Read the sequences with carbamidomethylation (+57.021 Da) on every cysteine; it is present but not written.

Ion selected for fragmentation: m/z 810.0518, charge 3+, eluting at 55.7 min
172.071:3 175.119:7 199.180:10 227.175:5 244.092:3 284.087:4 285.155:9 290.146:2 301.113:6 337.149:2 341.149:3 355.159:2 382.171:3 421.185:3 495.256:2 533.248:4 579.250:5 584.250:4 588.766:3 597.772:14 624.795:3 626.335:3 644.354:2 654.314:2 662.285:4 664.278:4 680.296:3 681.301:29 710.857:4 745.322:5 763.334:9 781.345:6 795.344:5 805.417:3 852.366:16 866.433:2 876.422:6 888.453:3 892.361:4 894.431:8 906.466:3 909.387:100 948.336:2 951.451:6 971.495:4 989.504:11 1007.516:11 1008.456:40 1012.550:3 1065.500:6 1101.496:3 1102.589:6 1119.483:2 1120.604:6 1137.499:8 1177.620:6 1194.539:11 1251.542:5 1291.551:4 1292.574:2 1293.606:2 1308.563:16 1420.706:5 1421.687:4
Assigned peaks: 172.071 = internal-GN | 175.119 = y1 | 199.180 = a2 | 227.175 = b2 | 244.092 = internal-NE | 285.155 = internal-IGN | 290.146 = y2 | 301.113 = internal-GNE | 421.185 = y3 | 495.256 = b10-18^2+ | 579.250 = internal-PGHGTE | 584.250 = y4 | 664.278 = y5-17 | 681.301 = y5 | 710.857 = b14^2+ | 795.344 = y6 | 805.417 = b8 | 852.366 = y7 | 888.453 = b9-18 | 892.361 = y8-17 | 906.466 = b9 | 909.387 = y8 | 989.504 = b10-18 | 1007.516 = b10 | 1008.456 = y9 | 1101.496 = y21^2+ | 1102.589 = b11-18 | 1119.483 = y10-18 | 1120.604 = b11 | 1137.499 = y10 | 1177.620 = b12 | 1251.542 = y11 | 1308.563 = y12 | 1420.706 = b14
Sequence: ILPGHGTETTIGNEVGGNPYMDR
Match probability: 90%
Chemical formula: C103H162N30O36S
Calculated monoisotopic mass: 2427.1489 Da
Precursor mass error: -6.3 ppm
Backbone bonds with an ion: 16 of 22
Protein's organism: Segatella baroniae
Order not shown by the fragments: P3-E8

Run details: The sample derives from Segatella baroniae B14. Prevotella bryantii B14 was grown anaerobically with or without monensin (ethanol vehicle control) and sampled over 72 h for label-free proteomics. The design compares monensin-treated and control cultures across time points, with triplicate cultures. Conditions of this sample: strain: B14; material: cells; medium: M2-B. The sample was digested using trypsin. The mass spectrometer used was Q Exactive HF, with HCD as the fragmentation method.